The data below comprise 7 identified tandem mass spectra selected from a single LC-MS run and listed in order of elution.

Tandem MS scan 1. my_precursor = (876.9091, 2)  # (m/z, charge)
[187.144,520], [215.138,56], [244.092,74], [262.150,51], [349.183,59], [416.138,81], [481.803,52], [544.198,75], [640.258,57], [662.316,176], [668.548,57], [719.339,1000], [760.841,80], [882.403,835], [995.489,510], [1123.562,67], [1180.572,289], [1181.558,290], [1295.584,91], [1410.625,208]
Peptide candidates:
- TIQDDGQLYGGGQASSR (0.99)
Interpreted peaks:
[187.144,520] <a2>, [215.138,56] <b2>, [244.092,74] <QD internal>, [262.150,51] <y2>, [349.183,59] <y3>, [416.138,81] <QDDG internal>, [481.803,52] <none>, [544.198,75] <none>, [640.258,57] <none>, [662.316,176] <y7>, [668.548,57] <none>, [719.339,1000] <y8>, [760.841,80] <y15-H2O^2+>, [882.403,835] <y9>, [995.489,510] <y10>, [1123.562,67] <y11>, [1180.572,289] <y12>, [1181.558,290] <none>, [1295.584,91] <y13>, [1410.625,208] <y14>

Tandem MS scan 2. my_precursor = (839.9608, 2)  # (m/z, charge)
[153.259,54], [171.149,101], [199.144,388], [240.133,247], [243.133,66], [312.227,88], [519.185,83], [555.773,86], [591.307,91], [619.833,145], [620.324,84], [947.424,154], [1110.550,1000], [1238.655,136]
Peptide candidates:
- VVLEKPIGHDLESSR (0.90)
Interpreted peaks:
[153.259,54] <none>, [171.149,101] <a2>, [199.144,388] <b2>, [240.133,247] <none>, [243.133,66] <LE internal>, [312.227,88] <b3>, [519.185,83] <none>, [555.773,86] <y10^2+>, [591.307,91] <y5>, [619.833,145] <y11^2+>, [620.324,84] <none>, [947.424,154] <none>, [1110.550,1000] <y10>, [1238.655,136] <y11>

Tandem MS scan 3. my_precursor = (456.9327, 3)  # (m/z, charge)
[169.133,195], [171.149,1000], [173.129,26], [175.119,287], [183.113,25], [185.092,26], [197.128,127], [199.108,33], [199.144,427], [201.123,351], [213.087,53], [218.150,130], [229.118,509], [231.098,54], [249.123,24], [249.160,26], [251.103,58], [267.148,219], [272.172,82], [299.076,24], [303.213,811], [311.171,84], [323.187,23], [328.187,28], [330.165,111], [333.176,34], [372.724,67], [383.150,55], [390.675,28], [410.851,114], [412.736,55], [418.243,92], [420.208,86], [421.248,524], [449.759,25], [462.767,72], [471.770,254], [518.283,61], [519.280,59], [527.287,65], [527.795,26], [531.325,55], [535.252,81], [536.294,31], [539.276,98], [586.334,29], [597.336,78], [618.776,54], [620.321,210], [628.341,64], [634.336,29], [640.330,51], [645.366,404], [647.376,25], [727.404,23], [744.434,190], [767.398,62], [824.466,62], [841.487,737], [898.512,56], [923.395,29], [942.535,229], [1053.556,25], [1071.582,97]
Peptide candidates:
- VVVETPVNLDKR (0.99)
Interpreted peaks:
[169.133,195] <PV-CO internal>, [171.149,1000] <a2>, [173.129,26] <none>, [175.119,287] <y1>, [183.113,25] <none>, [185.092,26] <none>, [197.128,127] <PV internal>, [199.108,33] <TP internal>, [199.144,427] <b2>, [201.123,351] <VE-CO internal>, [213.087,53] <ET-H2O internal>, [218.150,130] <none>, [229.118,509] <VE internal>, [231.098,54] <ET internal>, [249.123,24] <none>, [249.160,26] <none>, [251.103,58] <none>, [267.148,219] <none>, [272.172,82] <none>, [299.076,24] <none>, [303.213,811] <y2>, [311.171,84] <PVN internal>, [323.187,23] <y5^2+>, [328.187,28] <VVE internal>, [330.165,111] <VET internal>, [333.176,34] <none>, [372.724,67] <y6^2+>, [383.150,55] <none>, [390.675,28] <none>, [410.851,114] <none>, [412.736,55] <y7-NH3^2+>, [418.243,92] <y3>, [420.208,86] <none>, [421.248,524] <y7^2+>, [449.759,25] <none>, [462.767,72] <y8-H2O^2+>, [471.770,254] <y8^2+>, [518.283,61] <none>, [519.280,59] <none>, [527.287,65] <y9-H2O^2+>, [527.795,26] <none>, [531.325,55] <y4>, [535.252,81] <none>, [536.294,31] <y9^2+>, [539.276,98] <none>, [586.334,29] <none>, [597.336,78] <none>, [618.776,54] <none>, [620.321,210] <none>, [628.341,64] <y5-NH3>, [634.336,29] <none>, [640.330,51] <none>, [645.366,404] <y5>, [647.376,25] <none>, [727.404,23] <y6-NH3>, [744.434,190] <y6>, [767.398,62] <none>, [824.466,62] <y7-NH3>, [841.487,737] <y7>, [898.512,56] <none>, [923.395,29] <none>, [942.535,229] <y8>, [1053.556,25] <none>, [1071.582,97] <y9>

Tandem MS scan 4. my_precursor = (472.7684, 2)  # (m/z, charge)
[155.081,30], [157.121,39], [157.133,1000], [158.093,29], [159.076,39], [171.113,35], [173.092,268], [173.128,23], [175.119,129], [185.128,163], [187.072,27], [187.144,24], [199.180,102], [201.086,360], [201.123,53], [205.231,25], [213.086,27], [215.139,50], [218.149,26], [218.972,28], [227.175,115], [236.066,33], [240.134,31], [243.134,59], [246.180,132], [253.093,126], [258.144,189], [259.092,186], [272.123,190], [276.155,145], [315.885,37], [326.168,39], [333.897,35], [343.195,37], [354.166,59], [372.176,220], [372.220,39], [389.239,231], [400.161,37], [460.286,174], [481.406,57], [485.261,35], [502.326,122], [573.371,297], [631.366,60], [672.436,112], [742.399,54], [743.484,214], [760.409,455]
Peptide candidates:
- AIEEILEK (0.99)
Interpreted peaks:
[155.081,30] <none>, [157.121,39] <none>, [157.133,1000] <a2>, [158.093,29] <none>, [159.076,39] <none>, [171.113,35] <none>, [173.092,268] <none>, [173.128,23] <none>, [175.119,129] <none>, [185.128,163] <b2>, [187.072,27] <none>, [187.144,24] <none>, [199.180,102] <IL-CO internal>, [201.086,360] <none>, [201.123,53] <none>, [205.231,25] <none>, [213.086,27] <none>, [215.139,50] <IE-CO internal>, [218.149,26] <none>, [218.972,28] <none>, [227.175,115] <IL internal>, [236.066,33] <none>, [240.134,31] <none>, [243.134,59] <IE internal>, [246.180,132] <none>, [253.093,126] <none>, [258.144,189] <y2-H2O>, [259.092,186] <EE internal>, [272.123,190] <none>, [276.155,145] <y2>, [315.885,37] <none>, [326.168,39] <none>, [333.897,35] <none>, [343.195,37] <none>, [354.166,59] <IEE-H2O internal>, [372.176,220] <IEE internal>, [372.220,39] <none>, [389.239,231] <y3>, [400.161,37] <none>, [460.286,174] <none>, [481.406,57] <none>, [485.261,35] <IEEI internal>, [502.326,122] <y4>, [573.371,297] <none>, [631.366,60] <y5>, [672.436,112] <none>, [742.399,54] <y6-H2O>, [743.484,214] <none>, [760.409,455] <y6>

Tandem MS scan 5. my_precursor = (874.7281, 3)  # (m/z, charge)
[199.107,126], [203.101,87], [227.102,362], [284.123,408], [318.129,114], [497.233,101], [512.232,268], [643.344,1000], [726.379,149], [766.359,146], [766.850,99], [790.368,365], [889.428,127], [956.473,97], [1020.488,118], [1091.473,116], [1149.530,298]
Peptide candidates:
- TTDVTGNC[Carbamidomethyl]ELPEGVEMVM[Oxidation]PGDNIK (0.85)
Interpreted peaks:
[199.107,126] <PE-CO internal>, [203.101,87] <b2>, [227.102,362] <PE internal>, [284.123,408] <PEG internal>, [318.129,114] <b3>, [497.233,101] <PGDNI internal>, [512.232,268] <PEGVE internal>, [643.344,1000] <y6>, [726.379,149] <y7-CH4SO>, [766.359,146] <y14^2+>, [766.850,99] <none>, [790.368,365] <y7>, [889.428,127] <y8>, [956.473,97] <none>, [1020.488,118] <y9>, [1091.473,116] <b10>, [1149.530,298] <y10>

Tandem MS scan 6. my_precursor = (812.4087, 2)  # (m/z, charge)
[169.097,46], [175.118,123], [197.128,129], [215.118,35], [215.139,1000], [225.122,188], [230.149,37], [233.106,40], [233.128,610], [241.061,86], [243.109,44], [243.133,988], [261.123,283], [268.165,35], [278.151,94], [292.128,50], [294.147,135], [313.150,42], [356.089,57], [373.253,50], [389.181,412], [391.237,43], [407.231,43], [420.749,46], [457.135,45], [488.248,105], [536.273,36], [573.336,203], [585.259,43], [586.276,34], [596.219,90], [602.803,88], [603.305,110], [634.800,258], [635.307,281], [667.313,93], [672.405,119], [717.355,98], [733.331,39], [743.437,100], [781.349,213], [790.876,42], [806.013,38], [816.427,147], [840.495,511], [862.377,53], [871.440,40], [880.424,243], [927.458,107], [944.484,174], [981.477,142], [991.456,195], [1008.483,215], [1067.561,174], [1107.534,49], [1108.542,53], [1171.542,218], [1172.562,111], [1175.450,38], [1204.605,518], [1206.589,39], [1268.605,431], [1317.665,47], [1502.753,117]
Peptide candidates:
- ELLPYQVNMEIM[Oxidation]K (0.95)
Interpreted peaks:
[169.097,46] <none>, [175.118,123] <none>, [197.128,129] <none>, [215.118,35] <none>, [215.139,1000] <a2>, [225.122,188] <b2-H2O>, [230.149,37] <y2-CH4SO>, [233.106,40] <none>, [233.128,610] <PY-CO internal>, [241.061,86] <none>, [243.109,44] <none>, [243.133,988] <b2>, [261.123,283] <PY internal>, [268.165,35] <none>, [278.151,94] <none>, [292.128,50] <YQ internal>, [294.147,135] <y2>, [313.150,42] <none>, [356.089,57] <none>, [373.253,50] <none>, [389.181,412] <PYQ internal>, [391.237,43] <none>, [407.231,43] <y3>, [420.749,46] <none>, [457.135,45] <none>, [488.248,105] <PYQV internal>, [536.273,36] <y4>, [573.336,203] <none>, [585.259,43] <none>, [586.276,34] <y9^2+>, [596.219,90] <none>, [602.803,88] <y10-CH4SO^2+>, [603.305,110] <y10-CH4SO^2+ iso1>, [634.800,258] <y10^2+>, [635.307,281] <y10^2+ iso1>, [667.313,93] <y5>, [672.405,119] <none>, [717.355,98] <y6-CH4SO>, [733.331,39] <PYQVNM internal>, [743.437,100] <none>, [781.349,213] <y6>, [790.876,42] <none>, [806.013,38] <none>, [816.427,147] <y7-CH4SO>, [840.495,511] <none>, [862.377,53] <none>, [871.440,40] <none>, [880.424,243] <y7>, [927.458,107] <none>, [944.484,174] <y8-CH4SO>, [981.477,142] <none>, [991.456,195] <y8-NH3>, [1008.483,215] <y8>, [1067.561,174] <none>, [1107.534,49] <none>, [1108.542,53] <none>, [1171.542,218] <y9>, [1172.562,111] <none>, [1175.450,38] <none>, [1204.605,518] <y10-CH4SO>, [1206.589,39] <none>, [1268.605,431] <y10>, [1317.665,47] <none>, [1502.753,117] <none>

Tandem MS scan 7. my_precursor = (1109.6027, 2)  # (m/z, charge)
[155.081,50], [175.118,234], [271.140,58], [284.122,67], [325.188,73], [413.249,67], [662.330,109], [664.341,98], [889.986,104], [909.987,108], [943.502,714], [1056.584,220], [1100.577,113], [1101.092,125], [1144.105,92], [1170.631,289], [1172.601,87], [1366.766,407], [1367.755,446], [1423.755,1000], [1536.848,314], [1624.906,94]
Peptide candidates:
- AAIGAGPGSLGPVNLPIAC[Carbamidomethyl]IVDR (0.90)
Interpreted peaks:
[155.081,50] <GP internal>, [175.118,234] <y1>, [271.140,58] <none>, [284.122,67] <none>, [325.188,73] <NLP internal>, [413.249,67] <none>, [662.330,109] <y5>, [664.341,98] <b9-H2O>, [889.986,104] <none>, [909.987,108] <none>, [943.502,714] <y8>, [1056.584,220] <y9>, [1100.577,113] <none>, [1101.092,125] <prec-NH3^2+>, [1144.105,92] <none>, [1170.631,289] <y10>, [1172.601,87] <none>, [1366.766,407] <y12>, [1367.755,446] <none>, [1423.755,1000] <y13>, [1536.848,314] <y14>, [1624.906,94] <none>

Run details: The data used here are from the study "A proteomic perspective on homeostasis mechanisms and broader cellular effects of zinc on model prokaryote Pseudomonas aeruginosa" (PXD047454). Sample species: Pseudomonas aeruginosa PAO1. Sample conditions: material: cells; medium: M9 minimal medium; time: 16 h (mid-log phase). Proteolysis: trypsin. Instrument used: Q Exactive.